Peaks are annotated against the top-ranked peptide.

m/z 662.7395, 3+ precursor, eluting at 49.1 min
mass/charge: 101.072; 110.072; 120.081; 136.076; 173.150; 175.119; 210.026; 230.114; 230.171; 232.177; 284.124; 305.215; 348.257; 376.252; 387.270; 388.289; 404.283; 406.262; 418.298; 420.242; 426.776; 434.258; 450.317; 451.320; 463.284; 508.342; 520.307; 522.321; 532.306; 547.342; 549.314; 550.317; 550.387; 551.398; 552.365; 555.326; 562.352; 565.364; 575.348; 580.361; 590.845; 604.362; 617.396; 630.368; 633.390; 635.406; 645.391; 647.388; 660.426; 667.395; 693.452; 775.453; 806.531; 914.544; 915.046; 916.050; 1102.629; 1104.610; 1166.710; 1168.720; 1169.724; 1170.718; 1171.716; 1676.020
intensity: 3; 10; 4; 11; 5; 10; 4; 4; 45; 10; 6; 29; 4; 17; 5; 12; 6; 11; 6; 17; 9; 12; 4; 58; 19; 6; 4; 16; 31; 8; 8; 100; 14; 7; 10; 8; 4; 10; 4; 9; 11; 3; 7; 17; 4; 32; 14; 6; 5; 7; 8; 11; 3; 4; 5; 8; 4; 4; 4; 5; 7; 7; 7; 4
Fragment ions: {"451.320": "y1", "305.215": "cleaved tag", "590.845": "b5²⁺", "580.361": "y2", "426.776": "b2²⁺", "555.326": "b4²⁺", "693.452": "y3", "647.388": "b6²⁺", "562.352": "y2-H2O", "806.531": "y4", "101.072": "imm Q"}
Best hit: (tmtpro)-K(tmtpro)DQEALLEK(tmtpro)
Match confidence: confident
Mods: a TMTpro tag on the N-terminus, a TMTpro tag on K1 and a TMTpro tag on K9
Formula: C70[13C]21H155N15[15N]6O26
Calculated mass: 1985.1979 Da
Precursor error: -0.6 ppm
Bond coverage: 6 of 8
Neutral mass: 1985.197 Da
Residues the ladder does not order: K1-D2, Q3-E4

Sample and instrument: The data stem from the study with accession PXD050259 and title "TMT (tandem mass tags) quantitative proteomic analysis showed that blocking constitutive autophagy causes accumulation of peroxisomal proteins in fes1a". The sample was sourced from Arabidopsis thaliana. Sample details: material: seedlings; medium: MS solid medium. The protease here was trypsin. These are HCD spectra acquired on Q Exactive HF.